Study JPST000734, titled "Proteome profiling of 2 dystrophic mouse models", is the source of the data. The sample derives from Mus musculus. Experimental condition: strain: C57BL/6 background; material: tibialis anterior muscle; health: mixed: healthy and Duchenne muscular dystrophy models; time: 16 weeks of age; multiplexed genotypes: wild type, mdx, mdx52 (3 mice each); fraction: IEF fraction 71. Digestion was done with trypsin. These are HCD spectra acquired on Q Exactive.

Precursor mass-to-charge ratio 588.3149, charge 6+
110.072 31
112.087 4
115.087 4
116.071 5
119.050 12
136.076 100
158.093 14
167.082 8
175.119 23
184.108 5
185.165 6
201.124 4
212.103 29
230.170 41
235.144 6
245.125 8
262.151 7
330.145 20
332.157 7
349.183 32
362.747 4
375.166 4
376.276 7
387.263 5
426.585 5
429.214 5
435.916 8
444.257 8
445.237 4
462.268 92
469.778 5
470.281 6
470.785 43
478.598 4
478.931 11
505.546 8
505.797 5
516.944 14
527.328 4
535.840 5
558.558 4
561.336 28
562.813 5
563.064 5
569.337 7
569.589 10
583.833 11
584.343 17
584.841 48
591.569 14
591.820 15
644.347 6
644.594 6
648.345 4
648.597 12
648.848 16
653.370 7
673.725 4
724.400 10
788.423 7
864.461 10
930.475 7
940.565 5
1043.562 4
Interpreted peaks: {"175.119": "y1 +R", "262.151": "y2 +S", "349.183": "y3 +S", "462.268": "y4 +L", "561.336": "y5 +V", "724.400": "y6 +Y", "362.747": "b2++ +[TMT6plex]-HK[TMT6plex]", "940.565": "b4 +TD", "470.785": "b4++", "527.328": "b5++ +L", "584.343": "b6++ +N", "478.598": "b8+++ +HE", "158.093": "y1-NH3", "245.125": "y2-NH3", "332.157": "y3-NH3", "444.257": "y4-H2O", "445.237": "y4-NH3", "184.108": "int(PN-CO)", "201.124": "int(LS)", "212.103": "int(PN)", "375.166": "int(PNY)", "110.072": "imm. H", "112.087": "imm. R-NH3", "136.076": "imm. Y", "230.170": "intact tag"}
Best candidate: [TMT6plex]-HK[TMT6plex]TDLNHENLK[TMT6plex]GGDDLDPNYVLSSR [highly likely, 90%]
Modified residues: a TMT 6/10/11-plex tag on the N-terminus, a TMT 6/10/11-plex tag on K2 and a TMT 6/10/11-plex tag on K11 | Elemental formula: C144[13C]12H249N40[15N]3O49 | Mass error: -4.8 ppm | Explained intensity: 60% | Bonds covered: 11 of 24 | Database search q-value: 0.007 | Source protein: Creatine kinase M-type (Ckm, P07310) | Taxon: Mus musculus | Order not fixed by the main ion series: H1-K2, T3-D4, H7-E8, N9-N19